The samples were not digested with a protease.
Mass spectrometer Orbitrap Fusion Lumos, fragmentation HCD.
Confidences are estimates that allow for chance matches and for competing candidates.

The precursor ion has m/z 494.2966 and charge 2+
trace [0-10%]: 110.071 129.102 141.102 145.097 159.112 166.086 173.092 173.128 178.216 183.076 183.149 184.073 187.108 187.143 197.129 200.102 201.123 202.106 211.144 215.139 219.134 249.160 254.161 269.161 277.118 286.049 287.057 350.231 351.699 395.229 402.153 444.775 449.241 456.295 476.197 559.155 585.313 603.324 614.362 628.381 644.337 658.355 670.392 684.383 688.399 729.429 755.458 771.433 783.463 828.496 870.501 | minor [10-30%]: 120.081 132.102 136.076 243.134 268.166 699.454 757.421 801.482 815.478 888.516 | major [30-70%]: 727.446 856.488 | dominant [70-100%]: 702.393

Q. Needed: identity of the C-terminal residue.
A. L/I, leucine or isoleucine.

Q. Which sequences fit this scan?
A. VSIRTGLEL - near certain

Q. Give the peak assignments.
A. 856.488 b8; 727.446 b7; 132.102 y1; 888.516 y8; 801.482 y7; 243.134 y2-H2O; 699.454 a7; 828.496 a8; 187.108 b2; 159.112 a2; 870.501 y8-H2O; 614.362 b6; 688.399 y6; 670.392 y6-H2O; 456.295 b4

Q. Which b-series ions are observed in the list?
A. b2, b4, b6, b7 and b8.